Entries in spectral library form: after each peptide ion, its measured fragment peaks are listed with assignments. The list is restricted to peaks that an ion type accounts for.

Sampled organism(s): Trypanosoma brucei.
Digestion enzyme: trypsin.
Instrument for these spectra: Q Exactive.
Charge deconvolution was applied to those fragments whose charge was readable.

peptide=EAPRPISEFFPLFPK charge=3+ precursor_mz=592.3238
102.055	11	a1
120.081	100	immonium F
129.103	7	y1-H2O
130.087	4	y1-NH3
147.113	10	y1
173.092	7	a2
226.156	3	y2-H2O
244.166	17	y2
267.149	36	b5-H2O++
301.188	7	y5++
358.213	5	internal FPL
391.233	5	y3
601.373	15	y5
646.367	5	b6-H2O
721.361	1	internal PISEFF
733.397	2	b7-H2O
787.942	2	y13++
862.440	13	b8-H2O
880.453	1	b8
895.510	1	y7
1027.516	1	b9
1094.560	27	y9-NH3
How sure: 99%

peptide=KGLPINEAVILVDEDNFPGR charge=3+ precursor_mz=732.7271
102.056	7	immonium E
120.081	14	immonium F
141.103	7	b3-H2O++
169.097	6	b2-NH3
175.120	18	y1
185.165	18	internal VI-CO
199.181	13	internal IL-CO
213.160	8	internal VI
227.175	10	internal IL
228.135	18	internal IN
312.168	9	y3-NH3
329.192	47	y3
376.719	6	b7++
476.261	12	y4
525.268	6	internal PINEA
590.308	38	y5
705.332	19	y6
752.437	9	b7
823.467	45	b8
834.375	31	y7
922.538	100	b9
949.400	84	y8
1035.621	77	b10
1048.470	55	y9
1148.698	23	b11
1161.557	26	y10
How sure: 99%

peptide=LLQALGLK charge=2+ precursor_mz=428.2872
101.072	17	immonium Q
129.103	19	y1-H2O
130.087	10	y1-NH3
143.118	3	internal LG-CO
147.113	19	y1
157.134	2	internal AL-CO
171.113	2	internal LG
185.129	2	internal AL
199.181	100	a2
200.104	4	internal QA
227.176	20	b2
242.150	16	internal LQ
242.186	2	y2-H2O
260.198	13	y2
313.188	7	internal LQA
317.219	24	y3
355.234	7	b3
370.208	6	internal QALG
430.303	18	y4
501.341	26	y5
612.374	46	y6-NH3
629.396	73	y6
742.483	24	y7
How sure: 99%

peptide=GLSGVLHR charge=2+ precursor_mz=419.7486
110.072	6	immonium H
112.088	2	immonium R-NH3
143.118	75	a2
145.061	1	internal SG
158.092	2	y1-NH3
171.113	20	b2
173.129	1	internal LS-CO
175.119	24	y1
185.165	13	internal VL-CO
201.123	2	internal LS
213.160	6	internal VL
240.135	2	b3-H2O
244.129	4	internal SGV
258.145	3	b3
297.155	3	b4-H2O
312.179	12	y2
315.167	1	b4
410.742	1	prec-H2O++
425.263	28	y3
524.332	11	y4
564.326	1	y5-NH3
581.354	33	y5
650.374	8	y6-H2O
651.362	5	y6-NH3
668.385	100	y6
How sure: 99%